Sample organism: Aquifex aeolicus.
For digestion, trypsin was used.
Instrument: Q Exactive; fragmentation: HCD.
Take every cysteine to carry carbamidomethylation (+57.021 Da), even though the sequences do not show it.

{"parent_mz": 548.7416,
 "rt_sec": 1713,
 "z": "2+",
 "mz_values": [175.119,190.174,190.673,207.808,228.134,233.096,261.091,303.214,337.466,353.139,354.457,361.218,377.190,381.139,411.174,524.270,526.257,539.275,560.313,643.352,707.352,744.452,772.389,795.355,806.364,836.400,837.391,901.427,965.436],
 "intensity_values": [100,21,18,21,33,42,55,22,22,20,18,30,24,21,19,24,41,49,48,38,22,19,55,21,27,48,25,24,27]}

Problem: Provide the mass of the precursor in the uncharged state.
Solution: With 1.00728 as the proton mass, (m/z − 1.00728) × 2 = 1095.469 Da.

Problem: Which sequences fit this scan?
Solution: MEEM[+15.9949]AQSVR
Probability correct: 0.99

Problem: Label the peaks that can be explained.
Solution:
* 175.119 = y1+
* 233.096 = a2+
* 261.091 = b2+
* 361.218 = y3+
* 560.313 = y5+
* 643.352 = y6-CH4SO+
* 707.352 = y6+
* 836.400 = y7+
* 965.436 = y8+

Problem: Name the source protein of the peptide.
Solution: NADH-quinone oxidoreductase subunit C/D 2 (nuoC2, O67335), residues 453 to 461.

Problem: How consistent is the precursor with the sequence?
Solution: Referenced to the computed m/z of 548.7417, the error is -0.2 ppm.

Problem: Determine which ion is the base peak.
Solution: What appears at m/z 175.119 is y1+, namely the last residue (R), charge 1+.